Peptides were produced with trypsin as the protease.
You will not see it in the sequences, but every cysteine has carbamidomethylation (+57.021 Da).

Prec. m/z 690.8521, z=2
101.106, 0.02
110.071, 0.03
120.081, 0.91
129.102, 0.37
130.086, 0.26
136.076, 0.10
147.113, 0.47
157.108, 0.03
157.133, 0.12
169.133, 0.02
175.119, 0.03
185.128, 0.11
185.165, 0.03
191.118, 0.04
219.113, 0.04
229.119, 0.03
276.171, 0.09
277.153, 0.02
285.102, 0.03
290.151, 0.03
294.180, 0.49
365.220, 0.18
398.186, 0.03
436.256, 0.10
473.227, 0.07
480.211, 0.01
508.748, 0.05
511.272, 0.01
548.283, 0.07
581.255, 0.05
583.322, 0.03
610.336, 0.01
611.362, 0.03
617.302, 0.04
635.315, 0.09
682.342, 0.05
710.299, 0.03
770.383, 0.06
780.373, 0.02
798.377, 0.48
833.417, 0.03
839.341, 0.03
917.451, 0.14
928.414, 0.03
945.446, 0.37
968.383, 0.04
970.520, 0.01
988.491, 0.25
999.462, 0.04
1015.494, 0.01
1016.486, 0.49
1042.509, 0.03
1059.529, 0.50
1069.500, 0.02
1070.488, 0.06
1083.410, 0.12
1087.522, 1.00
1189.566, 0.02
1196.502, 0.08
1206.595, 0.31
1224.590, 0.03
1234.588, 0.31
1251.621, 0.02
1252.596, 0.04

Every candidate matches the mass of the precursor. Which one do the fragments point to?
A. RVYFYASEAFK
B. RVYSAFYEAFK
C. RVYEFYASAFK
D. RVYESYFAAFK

D
Matched b and y ions by option: 8 for A, 8 for B, 10 for C and 16 for D.

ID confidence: 0.99
Fragment annotation:
101.106	immonium K
120.081	immonium F
129.102	y1-H2O
130.086	y1-NH3
136.076	immonium Y
147.113	y1
191.118	internal FA-CO
219.113	internal FA
276.171	y2-H2O
277.153	y2-NH3
290.151	internal FAA
294.180	y2
365.220	y3
436.256	y4
473.227	b7++
508.748	b8++
548.283	b4
583.322	y5
617.302	b5-H2O
635.315	b5
682.342	precursor-NH3++
770.383	a6
780.373	b6-H2O
798.377	b6
833.417	y7
917.451	a7
928.414	b7-NH3
945.446	b7
988.491	a8
999.462	b8-NH3
1016.486	b8
1059.529	a9
1069.500	b9-H2O
1070.488	b9-NH3
1087.522	b9
1206.595	y10-H2O
1224.590	y10
1234.588	b10